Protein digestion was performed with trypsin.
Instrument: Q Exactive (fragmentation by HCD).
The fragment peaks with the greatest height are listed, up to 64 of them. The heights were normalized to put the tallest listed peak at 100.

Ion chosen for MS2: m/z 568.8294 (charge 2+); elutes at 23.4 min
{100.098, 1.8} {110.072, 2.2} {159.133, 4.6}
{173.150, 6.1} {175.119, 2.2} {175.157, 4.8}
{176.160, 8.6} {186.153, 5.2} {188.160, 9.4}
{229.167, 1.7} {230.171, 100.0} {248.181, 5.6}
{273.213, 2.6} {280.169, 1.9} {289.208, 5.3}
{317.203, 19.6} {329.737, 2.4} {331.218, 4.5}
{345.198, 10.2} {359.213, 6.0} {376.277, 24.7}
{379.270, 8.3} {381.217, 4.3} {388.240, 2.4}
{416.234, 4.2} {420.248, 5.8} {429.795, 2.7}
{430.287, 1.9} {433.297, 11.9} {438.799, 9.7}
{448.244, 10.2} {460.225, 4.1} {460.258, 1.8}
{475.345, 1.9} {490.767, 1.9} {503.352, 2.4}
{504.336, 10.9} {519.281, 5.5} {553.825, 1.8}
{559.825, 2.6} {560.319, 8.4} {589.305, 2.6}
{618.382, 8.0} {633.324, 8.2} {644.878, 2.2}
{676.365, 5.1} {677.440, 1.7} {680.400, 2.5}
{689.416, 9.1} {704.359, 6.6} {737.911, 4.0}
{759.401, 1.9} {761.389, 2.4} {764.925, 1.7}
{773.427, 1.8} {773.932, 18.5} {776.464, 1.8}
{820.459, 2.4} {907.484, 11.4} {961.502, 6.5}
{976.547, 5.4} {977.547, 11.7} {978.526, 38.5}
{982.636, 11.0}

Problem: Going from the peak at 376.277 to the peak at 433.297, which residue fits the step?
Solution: Observed 57.020, residue mass 57.021, matched to glycine (G).

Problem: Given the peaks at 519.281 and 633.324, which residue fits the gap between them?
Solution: The residue mass of asparagine (N) is 114.043, which matches the gap of 114.043.

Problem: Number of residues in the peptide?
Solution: 7 amino acid residues.

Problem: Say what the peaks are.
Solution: 376.277 -> y1 +K[TMT6plex]; 433.297 -> y2 +G; 504.336 -> y3 +A; 618.382 -> y4 +N; 689.416 -> y5 +A; 820.459 -> y6 +M; 317.203 -> b1 +[TMT6plex]-S; 448.244 -> b2 +M; 519.281 -> b3 +A; 633.324 -> b4 +N; 704.359 -> b5 +A; 761.389 -> b6 +G; 289.208 -> a1; 420.248 -> a2; 676.365 -> a5; 559.825 -> precursor-18^2; 560.319 -> precursor-17^2; 230.171 -> intact tag

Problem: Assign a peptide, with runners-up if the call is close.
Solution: [TMT6plex]-SMANAGK[TMT6plex]
Est. probability: 0.99

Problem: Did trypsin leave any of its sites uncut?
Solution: Missed cleavages: none.

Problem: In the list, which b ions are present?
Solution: b1, b2, b3, b4, b5 and b6.

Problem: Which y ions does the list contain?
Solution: y1, y2, y3, y4, y5 and y6.

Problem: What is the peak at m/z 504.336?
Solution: The signal at m/z 504.336 corresponds to y3, namely the last 3 residues (AGK), charge 1+.